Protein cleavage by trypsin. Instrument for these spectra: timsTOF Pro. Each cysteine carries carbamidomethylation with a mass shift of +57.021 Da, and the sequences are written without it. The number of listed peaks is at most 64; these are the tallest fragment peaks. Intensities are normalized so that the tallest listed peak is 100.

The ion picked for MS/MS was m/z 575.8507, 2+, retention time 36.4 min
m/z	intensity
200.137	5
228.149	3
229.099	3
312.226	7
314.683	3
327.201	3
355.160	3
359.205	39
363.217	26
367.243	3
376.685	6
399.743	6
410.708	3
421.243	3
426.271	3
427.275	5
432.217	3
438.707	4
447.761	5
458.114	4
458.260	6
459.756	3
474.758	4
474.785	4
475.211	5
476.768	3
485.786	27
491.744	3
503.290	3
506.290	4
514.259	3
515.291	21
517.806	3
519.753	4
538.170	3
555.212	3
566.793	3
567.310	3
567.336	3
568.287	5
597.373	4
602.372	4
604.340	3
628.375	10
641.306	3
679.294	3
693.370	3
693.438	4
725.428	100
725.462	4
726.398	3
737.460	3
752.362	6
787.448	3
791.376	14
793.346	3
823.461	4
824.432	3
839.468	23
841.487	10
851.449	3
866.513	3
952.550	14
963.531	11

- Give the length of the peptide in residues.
  The peptide is 11 residues long.

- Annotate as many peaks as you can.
  359.205 = y3 +PSR; 515.291 = y5 +GV; 628.375 = y6 +L; 725.428 = y7 +P; 363.217 = y7²⁺; 839.468 = y8 +N; 952.550 = y9 +L; 312.226 = b3 +VVL; 426.271 = b4 +N; 517.806 = y10-NH3²⁺; 506.290 = b5-NH3; 567.336 = p-NH3²⁺; 327.201 = int(VLN)

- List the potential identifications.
  * VVLNPLGVPSR | 99%

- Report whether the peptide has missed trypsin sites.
  No, none.

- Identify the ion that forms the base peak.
  For m/z 725.428, the assignment is y7: the last 7 residues (PLGVPSR), charge 1+.

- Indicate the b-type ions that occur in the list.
  b3 and b4.

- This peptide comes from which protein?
  DNA-directed RNA polymerase subunit beta (rpoB, B8GZW7), residues 1114 to 1124.